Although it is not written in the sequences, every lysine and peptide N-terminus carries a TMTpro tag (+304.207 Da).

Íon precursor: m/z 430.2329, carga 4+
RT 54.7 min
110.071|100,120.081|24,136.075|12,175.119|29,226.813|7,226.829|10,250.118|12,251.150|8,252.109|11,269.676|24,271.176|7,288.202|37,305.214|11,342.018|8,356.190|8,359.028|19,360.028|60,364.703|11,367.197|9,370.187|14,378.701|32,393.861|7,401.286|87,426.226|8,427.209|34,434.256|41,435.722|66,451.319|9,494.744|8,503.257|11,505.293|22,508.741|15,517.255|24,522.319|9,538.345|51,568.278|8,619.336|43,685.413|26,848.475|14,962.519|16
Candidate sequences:
- EANHNYFHLLR 0.99
Mods: only the fixed ones; Formula: C72[13C]7H117N21[15N]2O20; Theoretical neutral mass: 1716.9021 Da; Explained intensity: 80%; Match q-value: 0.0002; Protein's organism: Bdellovibrio bacteriovorus; Stretches of unproven order: none
Peak identities: H immonium 110.07, F immonium 120.08, Y immonium 136.08, y1 175.12, int. HL 251.15, int. NH 252.11, y4²⁺ 269.68, y2-NH3 271.18, y2 288.20, cleaved tag 305.21, y8³⁺ 367.20, b4-NH3²⁺ 370.19, b4²⁺ 378.70, y3 401.29, b5-NH3²⁺ 427.21, b1 434.26, b5²⁺ 435.72, b2 505.29, b6-NH3²⁺ 508.74, b6²⁺ 517.26, y4 538.35, b3 619.34, y5 685.41, y6 848.48, y7 962.52

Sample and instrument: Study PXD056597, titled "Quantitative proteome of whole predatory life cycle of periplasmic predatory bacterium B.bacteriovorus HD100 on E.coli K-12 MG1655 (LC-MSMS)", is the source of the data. Species sampled: Bdellovibrio bacteriovorus HD100. Sample details: strain: HD100 and K-12 MG1655; material: cell pellet; genotype: wild type; medium: Ca/HEPES buffer. The protease here was trypsin. The experiment used Orbitrap Fusion Lumos as its mass spectrometer.